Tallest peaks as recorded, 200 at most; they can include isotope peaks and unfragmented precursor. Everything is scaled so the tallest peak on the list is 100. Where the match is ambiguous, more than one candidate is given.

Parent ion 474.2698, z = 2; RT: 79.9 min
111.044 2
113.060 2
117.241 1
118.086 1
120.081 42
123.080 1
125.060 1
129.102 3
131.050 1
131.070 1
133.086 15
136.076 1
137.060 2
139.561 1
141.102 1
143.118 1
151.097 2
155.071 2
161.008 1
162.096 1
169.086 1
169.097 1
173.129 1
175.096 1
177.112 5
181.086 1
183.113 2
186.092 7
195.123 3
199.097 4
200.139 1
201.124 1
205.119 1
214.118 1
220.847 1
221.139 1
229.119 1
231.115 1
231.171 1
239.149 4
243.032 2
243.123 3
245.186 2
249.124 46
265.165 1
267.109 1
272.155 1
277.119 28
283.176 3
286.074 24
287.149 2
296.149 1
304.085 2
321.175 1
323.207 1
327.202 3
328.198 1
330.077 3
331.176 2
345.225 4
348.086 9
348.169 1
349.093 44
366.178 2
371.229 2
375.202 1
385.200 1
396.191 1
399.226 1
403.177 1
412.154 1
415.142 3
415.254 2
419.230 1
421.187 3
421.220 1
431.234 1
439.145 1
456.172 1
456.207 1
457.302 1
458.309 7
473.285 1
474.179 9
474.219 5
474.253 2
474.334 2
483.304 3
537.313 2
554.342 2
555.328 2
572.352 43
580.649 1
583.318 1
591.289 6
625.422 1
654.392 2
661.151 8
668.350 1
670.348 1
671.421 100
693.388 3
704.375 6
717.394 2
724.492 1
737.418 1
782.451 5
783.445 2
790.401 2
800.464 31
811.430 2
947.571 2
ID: FEVNLRAV
P(correct): 99%
Theoretical neutral mass: 946.5236 Da | Error: +1.5 ppm
Marked peaks: 118.086 is y1 | 345.225 is y3 | 458.309 is y4 | 572.352 is y5 | 671.421 is y6 | 800.464 is y7 | 277.119 is b2 | 328.198 is y3-NH3 | 555.328 is y5-NH3 | 654.392 is y6-NH3 | 782.451 is y7-H2O | 249.124 is a2 | 201.124 is int EV-CO | 214.118 is int VN | 229.119 is int EV | 327.202 is int VNL | 483.304 is int VNLR | 120.081 is Imm-F

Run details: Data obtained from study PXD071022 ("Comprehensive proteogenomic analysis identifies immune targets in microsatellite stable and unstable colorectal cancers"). Taxon: Homo sapiens. Frozen tumour tissue was homogenised and lysed in CHAPS. MHC I complexes were immunoprecipitated with W6/32, eluted with acid and peptides desalted on C18 stage tips. Runs used a nanoLC Aurora 25 cm C18 column with a 106 min gradient on an Orbitrap Ascend in DDA mode. Conditions of this sample: material: primary tumor tissue (large intestine); clinical group: mucinous adenocarcinoma; extract: HLA class I peptides (W6/32 immunoprecipitation). Was there a digestion step? No, the peptides were measured without protease treatment. Instrument | Orbitrap Ascend.